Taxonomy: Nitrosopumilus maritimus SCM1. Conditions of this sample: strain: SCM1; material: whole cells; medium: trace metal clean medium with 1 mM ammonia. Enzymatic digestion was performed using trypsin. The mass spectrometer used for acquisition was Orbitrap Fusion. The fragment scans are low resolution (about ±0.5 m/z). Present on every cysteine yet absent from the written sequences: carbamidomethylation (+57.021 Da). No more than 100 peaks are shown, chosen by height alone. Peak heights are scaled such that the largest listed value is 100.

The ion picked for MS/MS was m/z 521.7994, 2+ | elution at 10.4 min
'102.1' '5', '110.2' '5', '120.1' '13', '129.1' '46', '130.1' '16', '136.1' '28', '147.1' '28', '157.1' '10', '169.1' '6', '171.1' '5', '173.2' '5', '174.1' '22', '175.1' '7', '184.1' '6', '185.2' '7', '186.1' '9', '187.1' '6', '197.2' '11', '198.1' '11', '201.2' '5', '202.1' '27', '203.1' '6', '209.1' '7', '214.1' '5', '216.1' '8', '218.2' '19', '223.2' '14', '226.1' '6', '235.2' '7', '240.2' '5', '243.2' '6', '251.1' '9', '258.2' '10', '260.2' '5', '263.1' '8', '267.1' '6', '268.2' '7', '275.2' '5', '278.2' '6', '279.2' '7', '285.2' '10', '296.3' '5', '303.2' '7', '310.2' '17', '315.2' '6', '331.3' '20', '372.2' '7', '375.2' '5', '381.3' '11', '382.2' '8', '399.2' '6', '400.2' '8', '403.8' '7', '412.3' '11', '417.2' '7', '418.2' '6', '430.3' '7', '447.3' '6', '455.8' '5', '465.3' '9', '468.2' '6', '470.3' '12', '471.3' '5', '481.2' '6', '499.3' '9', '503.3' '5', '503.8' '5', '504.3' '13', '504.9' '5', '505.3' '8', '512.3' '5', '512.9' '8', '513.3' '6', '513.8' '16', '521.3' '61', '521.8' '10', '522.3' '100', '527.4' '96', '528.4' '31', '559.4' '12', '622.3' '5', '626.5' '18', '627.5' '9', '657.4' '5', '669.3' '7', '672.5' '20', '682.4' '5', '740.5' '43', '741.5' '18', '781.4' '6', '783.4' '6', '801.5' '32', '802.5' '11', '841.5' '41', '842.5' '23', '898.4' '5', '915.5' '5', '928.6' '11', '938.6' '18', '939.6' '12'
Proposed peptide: NSTNVPVIAK 0.99
Modified residues: none
Elemental formula: C45H79N13O15
Theoretical neutral mass: 1041.5819 Da
Share of listed intensity explained: 42%
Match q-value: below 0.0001
Protein: Dihydroorotate dehydrogenase (pyrD, A9A3M4)
Position in protein: 154-163
Protein's organism: Nitrosopumilus maritimus
Neutral mass: 1041.584 Da
Residues whose order the peaks leave open: none
Fragment matches: 147.1: y1, 218.2: y2, 331.3: y3, 430.3: y4, 527.4: y5, 626.5: y6, 740.5: y7, 841.5: y8, 928.6: y9, 202.1: b2, 303.2: b3, 417.2: b4, 129.1: y1-H2O, 201.2: y2-NH3, 412.3: y4-H2O, 184.1: b2-H2O, 185.2: b2-NH3, 285.2: b3-H2O, 399.2: b4-H2O, 400.2: b4-NH3, 499.3: b5-NH3, 174.1: a2, 275.2: a3, 512.9: precursor-H2O^2, 528.4: y5 isotope, 627.5: y6 isotope, 741.5: y7 isotope, 842.5: y8 isotope